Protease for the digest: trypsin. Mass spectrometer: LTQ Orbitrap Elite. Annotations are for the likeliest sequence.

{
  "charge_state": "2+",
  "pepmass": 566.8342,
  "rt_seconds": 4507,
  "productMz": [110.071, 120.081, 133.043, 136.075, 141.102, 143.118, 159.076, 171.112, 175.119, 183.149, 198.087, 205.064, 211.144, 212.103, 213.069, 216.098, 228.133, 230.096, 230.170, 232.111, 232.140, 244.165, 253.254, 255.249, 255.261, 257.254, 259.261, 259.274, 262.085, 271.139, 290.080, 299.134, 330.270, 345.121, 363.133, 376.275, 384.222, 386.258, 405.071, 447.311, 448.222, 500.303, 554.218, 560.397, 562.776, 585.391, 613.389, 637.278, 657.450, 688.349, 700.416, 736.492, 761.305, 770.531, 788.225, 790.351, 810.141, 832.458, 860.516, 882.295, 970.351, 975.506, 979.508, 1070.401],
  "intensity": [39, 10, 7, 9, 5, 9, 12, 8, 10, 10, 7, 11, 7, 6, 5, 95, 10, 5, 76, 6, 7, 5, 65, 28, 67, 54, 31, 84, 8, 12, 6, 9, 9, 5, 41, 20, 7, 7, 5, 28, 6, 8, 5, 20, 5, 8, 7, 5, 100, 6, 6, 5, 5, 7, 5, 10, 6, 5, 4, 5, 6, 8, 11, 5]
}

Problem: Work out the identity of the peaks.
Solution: y(4) 657.45 | b(3) 216.10 | cleaved tag 230.17 | b(4) 363.13 | y(2) 447.31 | y(1) 376.28 | y(3) 560.40 | b(2) 159.08 | b(4)-CH4SO 299.13 | int. GGM[Oxidation] 262.09 | y(5) 770.53 | b(3)-H2O 198.09 | b(4)-H2O 345.12

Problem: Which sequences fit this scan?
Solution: TGGM[Oxidation]IPLAK[TMT6plex], probability 99%

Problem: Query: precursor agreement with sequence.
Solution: The calculated m/z comes out at 566.8335, for an error of +1.2 ppm.

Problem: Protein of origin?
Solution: Putative C1q domain containing protein MgC1q5 (MgC1q5, F0V442), residues 66 to 74 (other genes whose proteins hold it: 2).